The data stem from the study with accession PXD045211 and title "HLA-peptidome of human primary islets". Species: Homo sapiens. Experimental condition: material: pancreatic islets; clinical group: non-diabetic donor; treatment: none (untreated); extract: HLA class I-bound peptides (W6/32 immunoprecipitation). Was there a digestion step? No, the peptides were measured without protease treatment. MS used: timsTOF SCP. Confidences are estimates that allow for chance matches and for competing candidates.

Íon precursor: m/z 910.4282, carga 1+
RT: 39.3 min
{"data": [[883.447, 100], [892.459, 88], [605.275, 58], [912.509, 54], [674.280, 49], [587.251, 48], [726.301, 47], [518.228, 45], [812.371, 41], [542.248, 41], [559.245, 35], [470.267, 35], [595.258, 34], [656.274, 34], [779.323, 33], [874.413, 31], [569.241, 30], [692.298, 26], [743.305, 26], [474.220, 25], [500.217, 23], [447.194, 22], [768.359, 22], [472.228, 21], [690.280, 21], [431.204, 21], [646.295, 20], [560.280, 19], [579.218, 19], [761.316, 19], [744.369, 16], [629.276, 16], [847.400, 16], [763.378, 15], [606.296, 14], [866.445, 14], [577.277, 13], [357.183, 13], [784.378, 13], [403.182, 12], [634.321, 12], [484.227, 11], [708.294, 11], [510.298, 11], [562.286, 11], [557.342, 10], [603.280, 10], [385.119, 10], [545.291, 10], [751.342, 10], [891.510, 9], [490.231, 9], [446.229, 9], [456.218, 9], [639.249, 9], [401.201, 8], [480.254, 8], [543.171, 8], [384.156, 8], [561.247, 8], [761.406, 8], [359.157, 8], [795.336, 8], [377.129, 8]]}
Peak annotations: internal-DSSS 377.129; b4 431.204; internal-LMDS 447.194; a5 490.231; b5-H2O 500.217; b5 518.228; b6-H2O 587.251; y6 595.258; b6 605.275; b7-H2O 674.280; b7 692.298; y7-H2O 708.294; y7 726.301; a8 751.342; b8-H2O 761.316; b8 779.323
Leading candidate: ALMDSSSSL (prob. 99%)
Calculated monoisotopic mass: 909.4113 Da; Precursor mass error: +10.5 ppm; Bonds covered: 7 of 8; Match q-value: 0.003; Species: Homo sapiens; Precursor neutral mass: 909.421 Da